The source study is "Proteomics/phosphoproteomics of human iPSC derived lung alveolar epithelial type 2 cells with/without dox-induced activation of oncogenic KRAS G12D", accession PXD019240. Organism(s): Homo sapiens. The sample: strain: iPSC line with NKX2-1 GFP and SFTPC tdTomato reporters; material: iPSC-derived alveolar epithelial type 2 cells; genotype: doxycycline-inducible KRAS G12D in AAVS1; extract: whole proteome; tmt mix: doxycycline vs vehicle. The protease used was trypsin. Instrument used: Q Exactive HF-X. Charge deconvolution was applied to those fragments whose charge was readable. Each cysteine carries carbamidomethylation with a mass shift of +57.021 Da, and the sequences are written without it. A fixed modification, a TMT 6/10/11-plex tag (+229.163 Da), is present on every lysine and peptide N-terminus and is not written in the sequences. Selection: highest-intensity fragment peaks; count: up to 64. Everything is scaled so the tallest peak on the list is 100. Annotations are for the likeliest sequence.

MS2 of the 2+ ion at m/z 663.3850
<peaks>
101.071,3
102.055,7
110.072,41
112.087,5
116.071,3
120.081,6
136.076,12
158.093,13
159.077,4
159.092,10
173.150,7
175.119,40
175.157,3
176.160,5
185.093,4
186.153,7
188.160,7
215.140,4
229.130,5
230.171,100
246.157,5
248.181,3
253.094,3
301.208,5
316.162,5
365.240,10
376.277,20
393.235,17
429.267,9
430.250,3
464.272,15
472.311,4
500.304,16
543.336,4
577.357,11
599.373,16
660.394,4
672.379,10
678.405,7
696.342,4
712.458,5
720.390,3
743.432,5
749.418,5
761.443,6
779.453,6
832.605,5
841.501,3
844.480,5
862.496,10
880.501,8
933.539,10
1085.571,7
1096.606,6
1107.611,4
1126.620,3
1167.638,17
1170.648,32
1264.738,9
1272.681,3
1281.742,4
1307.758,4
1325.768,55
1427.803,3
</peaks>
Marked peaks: 175.119 is y1, 246.157 is y2, 749.418 is y7, 862.496 is y8, 933.539 is y9, 393.235 is b1, 464.272 is b2, 577.357 is b3, 678.405 is b4, 779.453 is b5, 880.501 is b6, 158.093 is y1-NH3, 229.130 is y2-NH3, 316.162 is y3-NH3, 660.394 is b4-H2O, 761.443 is b5-H2O, 365.240 is a1, 1325.768 is parent, 112.087 is R-NH3 immonium, 136.076 is Y immonium, 230.171 is cleaved tag
Top hit: YALTTTLSAR (almost certain)
PTMs: only the fixed ones | Formula: C56[13C]4H101N14[15N]O18 | Theoretical neutral mass: 1324.7554 Da | Explained intensity: 52% | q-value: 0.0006 | Organism: Homo sapiens | Order taken from the database: L7-S8